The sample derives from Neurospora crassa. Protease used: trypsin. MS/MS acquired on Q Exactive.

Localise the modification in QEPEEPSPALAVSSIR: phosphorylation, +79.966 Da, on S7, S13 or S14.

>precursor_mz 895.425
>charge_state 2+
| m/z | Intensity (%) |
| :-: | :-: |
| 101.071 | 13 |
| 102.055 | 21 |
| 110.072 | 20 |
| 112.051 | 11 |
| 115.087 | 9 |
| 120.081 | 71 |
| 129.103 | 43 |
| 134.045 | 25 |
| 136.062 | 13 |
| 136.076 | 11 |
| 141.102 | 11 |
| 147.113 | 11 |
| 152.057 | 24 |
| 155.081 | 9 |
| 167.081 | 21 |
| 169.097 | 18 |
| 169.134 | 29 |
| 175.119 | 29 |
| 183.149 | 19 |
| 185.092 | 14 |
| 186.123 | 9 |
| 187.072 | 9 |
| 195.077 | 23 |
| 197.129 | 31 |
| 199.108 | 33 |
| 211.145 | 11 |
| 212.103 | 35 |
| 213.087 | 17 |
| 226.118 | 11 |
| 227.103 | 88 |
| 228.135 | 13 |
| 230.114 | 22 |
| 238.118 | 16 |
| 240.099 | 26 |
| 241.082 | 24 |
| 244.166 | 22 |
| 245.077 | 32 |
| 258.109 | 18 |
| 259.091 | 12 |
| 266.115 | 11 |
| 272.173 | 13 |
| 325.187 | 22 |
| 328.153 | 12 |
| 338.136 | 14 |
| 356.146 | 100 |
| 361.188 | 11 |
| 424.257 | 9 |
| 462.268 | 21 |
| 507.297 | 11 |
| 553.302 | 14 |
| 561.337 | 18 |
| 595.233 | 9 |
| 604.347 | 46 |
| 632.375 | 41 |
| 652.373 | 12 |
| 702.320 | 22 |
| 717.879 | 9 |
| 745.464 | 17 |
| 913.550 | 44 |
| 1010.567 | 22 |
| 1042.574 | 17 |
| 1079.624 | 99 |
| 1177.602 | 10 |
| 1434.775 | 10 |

For y4 at 462.268, y6 at 632.375 and y9 at 913.550, S7 gives a match and placement on S13 gives none. When tested against y4 at 462.268, y6 at 632.375 and y9 at 913.550, the placement at S7 holds and the placement at S14 does not. The site is S7: QEPEEPS(ph)PALAVSSIR.

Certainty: near certain, 99%
Ions assigned: 101.07 a1 | 102.06 immonium E | 175.12 y1 | 230.11 a2 | 240.10 b2-H2O | 241.08 b2-NH3 | 258.11 b2 | 338.14 b3-NH3 | 356.15 internal EPE | 462.27 y4 | 561.34 y5 | 595.23 b5-H2O | 632.38 y6 | 717.88 y14-H3PO4^2 | 745.46 y7 | 913.55 y9 | 1079.62 y11-H3PO4 | 1177.60 y11 | 1434.78 y14-H3PO4